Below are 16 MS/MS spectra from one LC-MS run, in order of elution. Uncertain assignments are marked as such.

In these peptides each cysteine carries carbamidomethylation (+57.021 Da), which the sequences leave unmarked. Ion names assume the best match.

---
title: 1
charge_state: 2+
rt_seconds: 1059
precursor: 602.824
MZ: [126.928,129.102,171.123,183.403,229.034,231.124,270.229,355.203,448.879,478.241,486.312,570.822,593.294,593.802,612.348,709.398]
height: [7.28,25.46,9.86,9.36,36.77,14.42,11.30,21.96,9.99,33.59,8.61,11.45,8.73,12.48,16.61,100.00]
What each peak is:
m/z 355.203: y7^2
m/z 478.241: b4-H2O
m/z 593.294: b5
m/z 612.348: y6
m/z 709.398: y7
Best candidate: TEKHPPVSPGR
How sure: about even

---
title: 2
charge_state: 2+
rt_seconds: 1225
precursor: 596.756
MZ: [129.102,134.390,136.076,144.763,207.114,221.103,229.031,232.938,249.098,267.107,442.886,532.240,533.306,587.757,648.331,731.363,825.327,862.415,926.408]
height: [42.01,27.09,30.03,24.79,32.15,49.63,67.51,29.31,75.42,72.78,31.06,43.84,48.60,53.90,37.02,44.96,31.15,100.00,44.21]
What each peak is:
m/z 249.098: b2-H2O
m/z 267.107: b2
m/z 532.240: y9^2
m/z 533.306: y5
m/z 587.757: p-H2O^2
m/z 648.331: y6
m/z 862.415: y8-CH4SO
m/z 926.408: y8
Best candidate: EHMM(+15.99)DGVTTR
How sure: more likely than not
Lower-ranked matches: EHM(+15.99)MDGVTTR, less likely
Localization is not certain.

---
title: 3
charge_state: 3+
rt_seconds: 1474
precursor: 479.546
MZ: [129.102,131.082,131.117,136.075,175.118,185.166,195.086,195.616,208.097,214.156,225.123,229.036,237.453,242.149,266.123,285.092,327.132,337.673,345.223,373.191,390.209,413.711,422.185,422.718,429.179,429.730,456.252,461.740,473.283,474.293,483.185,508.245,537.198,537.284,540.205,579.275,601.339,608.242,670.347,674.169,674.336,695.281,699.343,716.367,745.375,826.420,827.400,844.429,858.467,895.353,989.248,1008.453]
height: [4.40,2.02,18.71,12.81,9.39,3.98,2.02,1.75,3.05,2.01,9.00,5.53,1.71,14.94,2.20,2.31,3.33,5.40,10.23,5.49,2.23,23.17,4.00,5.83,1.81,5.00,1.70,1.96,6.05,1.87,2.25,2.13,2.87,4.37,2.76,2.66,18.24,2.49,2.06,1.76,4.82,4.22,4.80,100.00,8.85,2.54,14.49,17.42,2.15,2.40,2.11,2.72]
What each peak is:
m/z 136.075: immonium Y
m/z 175.118: y1
m/z 422.185: y3
m/z 537.198: y4
m/z 608.242: y5
m/z 695.281: y6
m/z 895.353: y8
m/z 1008.453: y9
Best candidate: YAGHLEASADCSR
How sure: highly likely
Formula: C58H89N19O22S

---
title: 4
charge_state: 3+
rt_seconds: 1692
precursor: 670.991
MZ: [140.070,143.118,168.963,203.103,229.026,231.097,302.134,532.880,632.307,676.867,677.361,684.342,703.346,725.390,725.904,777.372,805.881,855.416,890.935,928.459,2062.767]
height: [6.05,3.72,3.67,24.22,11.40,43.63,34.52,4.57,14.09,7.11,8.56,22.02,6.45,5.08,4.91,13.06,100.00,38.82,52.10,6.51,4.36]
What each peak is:
m/z 203.103: a2
m/z 231.097: b2
m/z 302.134: b3
m/z 632.307: y8
m/z 684.342: y16^2
m/z 703.346: y9
m/z 777.372: y18^2
m/z 805.881: y19^2
m/z 855.416: y20^2
m/z 890.935: y21^2
m/z 928.459: y12
Best candidate: TEAVGGEGPREPGAAGGAAGGSR
How sure: highly likely
Formula: C80H131N29O32

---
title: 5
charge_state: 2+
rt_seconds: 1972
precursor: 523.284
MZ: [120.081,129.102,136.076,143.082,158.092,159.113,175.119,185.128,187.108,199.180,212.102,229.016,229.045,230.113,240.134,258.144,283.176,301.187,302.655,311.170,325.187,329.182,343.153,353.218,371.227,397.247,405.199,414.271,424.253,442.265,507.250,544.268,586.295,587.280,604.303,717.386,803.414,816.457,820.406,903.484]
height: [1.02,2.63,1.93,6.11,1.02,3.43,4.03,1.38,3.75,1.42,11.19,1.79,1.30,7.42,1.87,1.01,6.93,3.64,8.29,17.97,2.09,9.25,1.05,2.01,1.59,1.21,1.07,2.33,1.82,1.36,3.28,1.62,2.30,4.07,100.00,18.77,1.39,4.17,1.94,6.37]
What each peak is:
m/z 143.082: b2
m/z 158.092: y1-NH3
m/z 159.113: SV-CO internal
m/z 175.119: y1
m/z 187.108: SV internal
m/z 212.102: b3-H2O
m/z 230.113: b3
m/z 240.134: ASV-H2O internal
m/z 258.144: ASV internal
m/z 301.187: a4
m/z 302.655: y6^2
m/z 311.170: b4-H2O
m/z 329.182: b4
m/z 371.227: ASVI internal
m/z 397.247: SVIP internal
m/z 414.271: a5
m/z 424.253: b5-H2O
m/z 442.265: b5
m/z 507.250: y5
m/z 586.295: y6-H2O
m/z 587.280: y6-NH3
m/z 604.303: y6
m/z 717.386: y7
m/z 816.457: y8
m/z 903.484: y9
Best candidate: AASVIPGSTSR
How sure: almost certain
Formula: C43H76N14O16

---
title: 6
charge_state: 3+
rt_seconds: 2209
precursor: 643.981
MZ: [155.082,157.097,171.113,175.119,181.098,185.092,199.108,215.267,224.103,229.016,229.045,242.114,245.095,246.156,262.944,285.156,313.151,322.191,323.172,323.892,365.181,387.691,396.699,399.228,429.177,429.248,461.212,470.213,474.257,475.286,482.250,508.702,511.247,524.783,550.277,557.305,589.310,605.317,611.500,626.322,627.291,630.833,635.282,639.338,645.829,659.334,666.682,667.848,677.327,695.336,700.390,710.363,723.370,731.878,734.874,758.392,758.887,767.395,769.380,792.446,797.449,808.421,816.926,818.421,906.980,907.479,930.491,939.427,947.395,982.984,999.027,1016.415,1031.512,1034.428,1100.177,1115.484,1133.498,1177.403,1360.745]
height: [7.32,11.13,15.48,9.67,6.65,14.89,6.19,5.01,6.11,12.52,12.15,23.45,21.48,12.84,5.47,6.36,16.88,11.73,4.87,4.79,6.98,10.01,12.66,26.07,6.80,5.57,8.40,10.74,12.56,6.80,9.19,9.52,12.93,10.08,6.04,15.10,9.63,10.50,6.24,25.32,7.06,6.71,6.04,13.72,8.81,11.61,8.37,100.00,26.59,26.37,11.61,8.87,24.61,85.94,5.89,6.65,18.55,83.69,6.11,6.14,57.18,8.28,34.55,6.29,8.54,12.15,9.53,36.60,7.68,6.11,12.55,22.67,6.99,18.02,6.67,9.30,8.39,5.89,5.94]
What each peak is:
m/z 322.191: y7^2
m/z 323.172: PGPA internal
m/z 399.228: y9^2
m/z 475.286: y5
m/z 508.702: b10-H2O^2
m/z 635.282: b13-H2O^2
m/z 700.390: y8
m/z 767.395: y16-H2O^2
m/z 797.449: y9
m/z 947.395: b9
m/z 1016.415: b10-H2O
m/z 1034.428: b10
m/z 1115.484: b11-H2O
m/z 1133.498: b11
Best candidate: ASYGHSQTDSVPGPAVAASK
How sure: highly likely
Formula: C82H128N24O30
Probably co-isolated: SPGAPTPSPM(+15.99)VAQGTQTPHRPSTPR, 4+, precursor 643.57. Ions: y1 175.119, b2 185.092, b3 242.114, b4 313.151, b6 511.247, y5 557.305, b8 695.336, b10 939.427

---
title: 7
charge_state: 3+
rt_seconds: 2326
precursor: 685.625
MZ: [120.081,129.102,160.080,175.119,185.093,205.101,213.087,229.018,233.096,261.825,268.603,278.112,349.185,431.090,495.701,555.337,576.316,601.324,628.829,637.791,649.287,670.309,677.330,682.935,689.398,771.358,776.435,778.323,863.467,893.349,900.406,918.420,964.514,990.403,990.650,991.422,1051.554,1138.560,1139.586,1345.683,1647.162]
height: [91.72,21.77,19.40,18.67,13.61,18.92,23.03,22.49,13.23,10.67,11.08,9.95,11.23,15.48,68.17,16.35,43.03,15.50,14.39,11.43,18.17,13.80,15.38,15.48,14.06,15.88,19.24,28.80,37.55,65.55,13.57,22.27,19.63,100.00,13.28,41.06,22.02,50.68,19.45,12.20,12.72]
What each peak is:
m/z 120.081: immonium F
m/z 175.119: y1
m/z 185.093: PD-CO internal
m/z 213.087: PD internal
m/z 495.701: y8^2
m/z 649.287: y5
m/z 670.309: b6-H2O
m/z 771.358: b7-H2O
m/z 778.323: y6
m/z 893.349: y7
m/z 900.406: b8-H2O
m/z 918.420: b8
m/z 990.403: y8
Best candidate: EEAKTETEFPDEDEETR
How sure: highly likely
Formula: C84H127N21O39

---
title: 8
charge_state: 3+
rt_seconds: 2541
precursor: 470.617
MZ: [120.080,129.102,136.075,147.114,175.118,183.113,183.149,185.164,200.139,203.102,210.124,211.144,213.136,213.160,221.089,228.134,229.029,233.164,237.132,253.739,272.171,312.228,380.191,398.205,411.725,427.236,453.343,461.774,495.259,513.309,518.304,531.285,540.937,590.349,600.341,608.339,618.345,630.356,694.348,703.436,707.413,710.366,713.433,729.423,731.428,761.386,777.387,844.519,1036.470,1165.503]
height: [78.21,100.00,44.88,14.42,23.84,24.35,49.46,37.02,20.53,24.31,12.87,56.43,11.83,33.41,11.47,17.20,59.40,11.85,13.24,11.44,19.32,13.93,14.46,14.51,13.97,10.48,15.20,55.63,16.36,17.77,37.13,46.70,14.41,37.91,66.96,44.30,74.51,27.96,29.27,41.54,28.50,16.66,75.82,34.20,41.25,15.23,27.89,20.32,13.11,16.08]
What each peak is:
m/z 129.102: y1-H2O
m/z 147.114: y1
m/z 380.191: b4-H2O
m/z 398.205: b4
m/z 495.259: b5
m/z 590.349: y5
m/z 608.339: b6
m/z 703.436: y6
m/z 707.413: b7
Best candidate: KPGDPLVISDIKK
How sure: highly likely
Formula: C64H112N16O19

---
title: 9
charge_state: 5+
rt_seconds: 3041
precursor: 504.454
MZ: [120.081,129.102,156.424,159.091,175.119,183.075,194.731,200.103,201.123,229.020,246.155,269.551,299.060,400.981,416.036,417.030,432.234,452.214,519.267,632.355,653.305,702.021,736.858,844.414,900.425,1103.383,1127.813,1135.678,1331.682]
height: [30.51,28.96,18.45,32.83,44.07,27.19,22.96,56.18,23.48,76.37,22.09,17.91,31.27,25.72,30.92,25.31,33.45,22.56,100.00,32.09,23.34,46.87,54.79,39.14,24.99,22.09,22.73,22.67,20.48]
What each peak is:
m/z 159.091: immonium W
m/z 175.119: y1
m/z 183.075: b2-NH3
m/z 200.103: b2
m/z 201.123: LS internal
m/z 246.155: y2
m/z 432.234: y3
m/z 519.267: y4
m/z 632.355: y5
m/z 702.021: y18^3
Best candidate: AQSQPESDKDHERPLPALSWAR
How sure: highly likely
Formula: C108H168N34O36

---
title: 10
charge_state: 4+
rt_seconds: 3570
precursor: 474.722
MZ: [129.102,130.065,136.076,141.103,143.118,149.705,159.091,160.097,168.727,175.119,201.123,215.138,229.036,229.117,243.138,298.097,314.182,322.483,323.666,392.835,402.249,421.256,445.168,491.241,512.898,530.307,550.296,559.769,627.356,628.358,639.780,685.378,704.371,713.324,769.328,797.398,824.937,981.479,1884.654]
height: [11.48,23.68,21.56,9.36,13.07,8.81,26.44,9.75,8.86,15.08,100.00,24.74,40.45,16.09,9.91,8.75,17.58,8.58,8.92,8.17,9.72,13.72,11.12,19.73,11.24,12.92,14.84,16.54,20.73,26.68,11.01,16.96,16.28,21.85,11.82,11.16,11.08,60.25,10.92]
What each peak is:
m/z 175.119: y1
m/z 201.123: a2
m/z 229.117: b2
m/z 445.168: FCH internal
m/z 491.241: y8^2
m/z 559.769: y9^2
m/z 639.780: y10^2
m/z 713.324: y11^2
m/z 769.328: y12-NH3^2
m/z 981.479: y8
Best candidate: DILEFCHPEDQSHLR
How sure: highly likely
Formula: C81H122N24O27S

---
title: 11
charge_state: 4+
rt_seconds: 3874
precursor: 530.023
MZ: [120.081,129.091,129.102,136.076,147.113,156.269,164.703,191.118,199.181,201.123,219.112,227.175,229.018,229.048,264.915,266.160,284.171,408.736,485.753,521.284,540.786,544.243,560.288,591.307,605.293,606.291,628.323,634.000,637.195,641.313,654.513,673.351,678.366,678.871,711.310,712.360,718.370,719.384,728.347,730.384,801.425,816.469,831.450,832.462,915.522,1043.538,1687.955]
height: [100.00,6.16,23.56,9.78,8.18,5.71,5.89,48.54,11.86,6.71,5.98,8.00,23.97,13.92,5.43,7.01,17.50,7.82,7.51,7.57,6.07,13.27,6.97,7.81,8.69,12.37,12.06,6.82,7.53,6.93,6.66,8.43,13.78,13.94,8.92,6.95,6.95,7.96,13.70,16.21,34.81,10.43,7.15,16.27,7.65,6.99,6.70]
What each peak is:
m/z 120.081: immonium F
m/z 129.102: y1-H2O
m/z 147.113: y1
m/z 191.118: a2
m/z 219.112: b2
m/z 266.160: y2-H2O
m/z 284.171: y2
m/z 560.288: y4
m/z 678.366: y12^2
m/z 678.871: y12^2 isotope
m/z 730.384: y6
m/z 801.425: y7
m/z 1043.538: y9
Best candidate: AFQSGRDPSKELAGLFEHK
How sure: highly likely
Formula: C94H145N27O29

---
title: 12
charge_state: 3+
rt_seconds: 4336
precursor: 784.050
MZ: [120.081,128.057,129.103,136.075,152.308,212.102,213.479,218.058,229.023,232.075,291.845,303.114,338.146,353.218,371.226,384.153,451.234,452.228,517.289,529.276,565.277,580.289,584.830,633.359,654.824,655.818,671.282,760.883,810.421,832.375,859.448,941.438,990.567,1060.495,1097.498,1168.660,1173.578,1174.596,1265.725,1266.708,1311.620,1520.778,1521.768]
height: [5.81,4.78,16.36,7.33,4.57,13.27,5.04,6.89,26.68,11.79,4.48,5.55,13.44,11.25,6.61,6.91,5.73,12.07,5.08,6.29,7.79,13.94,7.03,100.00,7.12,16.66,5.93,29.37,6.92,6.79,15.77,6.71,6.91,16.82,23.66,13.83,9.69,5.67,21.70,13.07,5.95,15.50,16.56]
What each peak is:
m/z 218.058: b2
m/z 529.276: y4
m/z 580.289: b11-H2O^2
m/z 655.818: y11^2
m/z 760.883: y13^2
m/z 810.421: b15^2
m/z 832.375: y7
m/z 1060.495: y9
m/z 1173.578: y10
m/z 1520.778: y13
m/z 1521.768: y13 isotope
Best candidate: GCQSNALVPIHIEVTSDEQPR
How sure: highly likely
Formula: C98H160N30O35S

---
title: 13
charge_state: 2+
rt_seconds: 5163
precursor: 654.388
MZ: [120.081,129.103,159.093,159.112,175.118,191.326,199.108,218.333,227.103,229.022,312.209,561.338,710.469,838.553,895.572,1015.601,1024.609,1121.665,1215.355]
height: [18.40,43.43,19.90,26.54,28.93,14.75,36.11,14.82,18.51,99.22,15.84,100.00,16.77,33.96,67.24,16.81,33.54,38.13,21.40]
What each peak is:
m/z 159.112: a2
m/z 175.118: y1
m/z 199.108: PE-CO internal
m/z 227.103: PE internal
m/z 561.338: y10^2
m/z 838.553: y7
m/z 895.572: y8
m/z 1024.609: y9
m/z 1121.665: y10
Best candidate: SVPEGPVQLLIR
How sure: highly likely
Formula: C59H102N16O17

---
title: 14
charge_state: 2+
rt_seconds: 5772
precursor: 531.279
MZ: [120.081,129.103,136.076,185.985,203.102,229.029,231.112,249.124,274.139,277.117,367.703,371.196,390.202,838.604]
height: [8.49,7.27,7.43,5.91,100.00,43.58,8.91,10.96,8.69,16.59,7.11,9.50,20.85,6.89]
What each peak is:
m/z 120.081: immonium F
m/z 203.102: y2
m/z 249.124: a2
m/z 274.139: y3
m/z 277.117: b2
m/z 371.196: LGEA internal
m/z 390.202: b3
Best candidate: EFLVLGEAPS
How sure: highly likely
Formula: C49H76N10O16

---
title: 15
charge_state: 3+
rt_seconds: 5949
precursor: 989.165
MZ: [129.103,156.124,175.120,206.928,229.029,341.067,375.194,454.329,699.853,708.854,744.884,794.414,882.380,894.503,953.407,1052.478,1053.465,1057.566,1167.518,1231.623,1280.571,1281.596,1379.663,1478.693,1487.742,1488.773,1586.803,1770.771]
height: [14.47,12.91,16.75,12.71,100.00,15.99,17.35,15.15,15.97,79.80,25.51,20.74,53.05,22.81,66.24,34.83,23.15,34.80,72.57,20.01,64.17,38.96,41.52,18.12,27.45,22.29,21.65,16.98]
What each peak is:
m/z 175.120: y1
m/z 375.194: y3
m/z 699.853: b14-H2O^2
m/z 708.854: b14^2
m/z 882.380: y7
m/z 894.503: b9
m/z 953.407: y8
m/z 1052.478: y9
m/z 1057.566: b10
m/z 1167.518: y10
m/z 1231.623: b12
m/z 1280.571: y11
m/z 1379.663: y12
m/z 1487.742: b15
m/z 1586.803: b16
Best candidate: ATVVSVSHIYSSQGAVVLDVACFAEAER
How sure: highly likely
Formula: C129H205N35O43S

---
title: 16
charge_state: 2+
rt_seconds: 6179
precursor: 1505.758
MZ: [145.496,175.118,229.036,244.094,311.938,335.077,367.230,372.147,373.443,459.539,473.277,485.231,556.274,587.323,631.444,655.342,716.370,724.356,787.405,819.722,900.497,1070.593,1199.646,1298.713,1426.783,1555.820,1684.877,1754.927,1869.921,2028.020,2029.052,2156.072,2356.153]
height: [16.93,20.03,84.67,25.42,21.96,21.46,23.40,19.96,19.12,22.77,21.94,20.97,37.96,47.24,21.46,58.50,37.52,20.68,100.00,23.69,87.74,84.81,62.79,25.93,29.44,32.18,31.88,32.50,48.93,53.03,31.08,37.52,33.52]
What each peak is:
m/z 175.118: y1
m/z 244.094: QD internal
m/z 473.277: y4
m/z 556.274: b5
m/z 587.323: y5
m/z 655.342: b6
m/z 716.370: y6
m/z 724.356: b7-H2O
m/z 787.405: y7
m/z 900.497: y8
m/z 1070.593: y10
m/z 1199.646: y11
m/z 1298.713: y12
m/z 1426.783: y13
m/z 1555.820: y14
m/z 1754.927: y16
m/z 1869.921: y17
m/z 2028.020: y19
m/z 2156.072: y20
m/z 2356.153: y22
Best candidate: ALQDQVSIQSADAQEQVEGLLAENNALR
How sure: almost certain
Formula: C125H208N38O48

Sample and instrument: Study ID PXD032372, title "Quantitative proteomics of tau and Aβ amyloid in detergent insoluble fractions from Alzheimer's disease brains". The sample was taken from Homo sapiens. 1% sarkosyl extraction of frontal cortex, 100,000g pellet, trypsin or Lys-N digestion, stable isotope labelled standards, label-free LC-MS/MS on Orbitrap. Sample details: material: frontal cortex; clinical group: Alzheimer's disease. Protease: trypsin. Fragmentation by HCD; spectra measured on Orbitrap Eclipse.